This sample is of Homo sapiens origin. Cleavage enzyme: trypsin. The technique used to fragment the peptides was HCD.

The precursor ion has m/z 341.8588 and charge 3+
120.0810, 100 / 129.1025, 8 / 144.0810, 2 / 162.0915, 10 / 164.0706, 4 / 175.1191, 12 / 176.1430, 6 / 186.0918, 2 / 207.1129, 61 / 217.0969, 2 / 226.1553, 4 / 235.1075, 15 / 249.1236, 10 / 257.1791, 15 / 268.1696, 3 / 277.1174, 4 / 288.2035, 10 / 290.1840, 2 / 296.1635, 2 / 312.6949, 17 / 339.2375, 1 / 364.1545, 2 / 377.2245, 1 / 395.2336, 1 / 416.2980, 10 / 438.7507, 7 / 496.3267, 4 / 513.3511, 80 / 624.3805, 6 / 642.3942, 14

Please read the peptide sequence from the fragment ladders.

The precursor ion (m/z 341.8588, charge 3+) has a neutral mass of 1022.555 Da.

y ladder (C-terminus first), start = water + proton (19.018):
y1 175.1191: +156.1013 = R
y2 288.2035: +113.0844 = L/I
y3 416.2980: +128.0945 = K
y4 513.3511: +97.0531 = P
y5 642.3942: +129.0431 = E
MH+ exceeds the last y ion by 381.17, corresponding to a gap that this step does not resolve

Result: {381.17}EPKLR, incomplete where a mass is shown. Leu and Ile weigh the same, so both are written L.

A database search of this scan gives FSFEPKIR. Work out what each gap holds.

Gap 381.17 -> FSF (381.169)
Whole peptide: calculated 1022.555 Da, measured 1022.555.

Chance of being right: 99%
Fragment matches: 120.0810: F immonium, 513.3511: y4, 207.1129: a2, 312.6949: y5-H2O^2+, 235.1075: b2, 257.1791: y4^2+, 642.3942: y5, 175.1191: y1, 416.2980: y3, 249.1236: int FE-CO, 288.2035: y2, 438.7507: y7^2+, 624.3805: y5-H2O, 277.1174: int FE, 496.3267: y4-NH3, 226.1553: int PK, 217.0969: b2-H2O, 395.2336: y6^2+, 339.2375: int PKI